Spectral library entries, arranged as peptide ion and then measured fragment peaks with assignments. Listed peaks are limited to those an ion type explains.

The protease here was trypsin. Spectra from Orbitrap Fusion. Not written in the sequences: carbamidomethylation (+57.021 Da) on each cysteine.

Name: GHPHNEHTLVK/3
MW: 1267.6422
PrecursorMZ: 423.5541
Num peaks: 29
129.102 24 y1-H2O
130.086 23 y1-NH3
147.113 26 y1
167.093 62 a2
195.087 100 b2
207.124 9 int(HP-CO)
215.138 3 int(TL)
228.170 3 y2-H2O
235.119 32 int(HP)
246.181 16 y2
336.646 4 b6++
349.161 4 int(PHN)
359.265 4 y3
363.140 5 int(HNE-H2O)
381.151 5 int(HNE)
405.176 5 b7++
446.695 7 b8-H2O++
455.699 5 b8++
460.313 7 y4
478.205 5 int(PHNE)
482.199 6 int(NEHT)
489.262 11 y8++
518.210 4 int(HNEH)
537.786 5 y9++
597.370 6 y5
615.262 8 int(PHNEH)
672.284 6 b6
716.312 6 int(PHNEHT)
840.455 15 y7
Assignment confidence: 0.99

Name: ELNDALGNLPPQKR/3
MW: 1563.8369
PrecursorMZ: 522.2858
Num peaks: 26
158.092 3 y1-NH3
172.071 6 int(GN)
175.119 10 y1
215.139 35 a2
225.123 10 b2-H2O
230.077 16 int(ND)
243.133 4 b2
285.155 11 int(LGN)
301.113 17 int(NDA)
313.193 22 y5++
339.165 10 b3-H2O
454.193 14 b4-H2O
455.266 25 y8++
511.808 13 y9++
528.325 20 y4
547.326 12 y10++
604.840 8 y11++
608.351 4 y5-NH3
625.378 100 y5
653.351 4 y12-NH3++
661.861 9 y12++
738.462 10 y6
852.505 6 y7
892.501 4 y8-NH3
909.527 25 y8
1022.607 4 y9
Assignment confidence: 0.99

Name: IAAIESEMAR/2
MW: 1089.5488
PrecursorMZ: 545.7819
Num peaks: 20
157.133 74 a2
158.092 3 y1-NH3
175.119 36 y1
185.128 91 b2
199.071 4 int(ES-H2O)
217.081 4 int(ES)
229.129 9 y2-NH3
246.156 3 y2
256.165 44 b3
346.124 4 int(ESE)
348.123 4 int(SEM)
360.169 4 y3-NH3
377.196 16 y3
506.240 5 y4
593.271 60 y5
704.298 19 y6-H2O
722.314 100 y6
835.395 43 y7
906.434 92 y8
977.471 62 y9
Assignment confidence: 0.99

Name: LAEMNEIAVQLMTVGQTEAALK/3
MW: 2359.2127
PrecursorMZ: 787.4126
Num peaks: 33
129.102 29 y1-H2O
147.113 13 y1
173.128 17 int(TV-CO)
185.128 19 b2
201.087 8 int(AE)
201.123 11 int(TV)
228.134 19 int(VQ)
243.135 9 int(EI)
244.093 13 int(NE)
260.197 12 y2
287.135 8 int(GQT)
299.171 14 int(AVQ)
314.170 20 b3
331.234 17 y3
357.177 8 int(NEI)
375.132 8 int(EMN)
402.270 16 y4
412.252 7 int(IAVQ)
428.213 8 int(NEIA)
632.359 11 y6
670.289 8 b6-H2O
671.274 8 b6-NH3
688.299 10 b6
801.384 9 b7
817.443 100 y8
855.388 8 b8-NH3
872.418 24 b8
916.511 54 y9
971.494 16 b9
1017.560 38 y10
1099.543 17 b10
1130.589 10 y11-H2O
1148.600 28 y11
Assignment confidence: 0.99